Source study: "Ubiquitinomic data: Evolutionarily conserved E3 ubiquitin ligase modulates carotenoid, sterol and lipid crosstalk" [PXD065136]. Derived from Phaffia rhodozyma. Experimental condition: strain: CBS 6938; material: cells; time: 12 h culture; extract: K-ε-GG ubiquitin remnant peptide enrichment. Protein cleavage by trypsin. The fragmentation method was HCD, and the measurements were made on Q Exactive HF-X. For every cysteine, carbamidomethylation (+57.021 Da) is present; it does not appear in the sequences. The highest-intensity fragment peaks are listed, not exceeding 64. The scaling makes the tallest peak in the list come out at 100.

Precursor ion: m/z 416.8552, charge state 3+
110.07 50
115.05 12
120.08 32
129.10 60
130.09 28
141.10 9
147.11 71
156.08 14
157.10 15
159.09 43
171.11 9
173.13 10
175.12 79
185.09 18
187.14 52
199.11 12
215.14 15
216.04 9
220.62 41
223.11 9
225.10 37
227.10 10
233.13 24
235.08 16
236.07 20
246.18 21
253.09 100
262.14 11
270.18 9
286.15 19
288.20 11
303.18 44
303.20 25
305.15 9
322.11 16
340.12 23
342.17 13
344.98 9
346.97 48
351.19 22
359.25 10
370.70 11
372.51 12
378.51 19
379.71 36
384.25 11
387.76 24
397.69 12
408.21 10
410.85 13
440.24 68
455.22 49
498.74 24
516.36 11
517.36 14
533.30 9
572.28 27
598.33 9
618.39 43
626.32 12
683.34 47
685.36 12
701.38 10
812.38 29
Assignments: y1 175.12 | y2 303.18 | y3 440.24 | y3++ 220.62 | y4 626.32 | y5 683.34 | y5++ 342.17 | y6 812.38 | y7++ 455.22 | y8++ 498.74 | y9+++ 378.51 | b2 253.09 | b3 340.12 | y2-NH3 286.15 | y4-NH3++ 305.15 | y6-H2O++ 397.69 | b2-H2O 235.08 | b3-H2O 322.11 | a2 225.10 | parent-H2O+++ 410.85 | internal SP-CO 157.10 | internal SP 185.09 | internal PE-CO 199.11 | internal PE 227.10 | immonium H 110.07 | immonium W 159.09
Proposed peptide: DHSPEGWHQR [99%]
Modified residues: none | Theoretical neutral mass: 1247.5432 Da | Mass error: +0.5 ppm | Explained intensity: 51% | Source protein: Importin-95 (A0A0F7SRJ2) | Species: Phaffia rhodozyma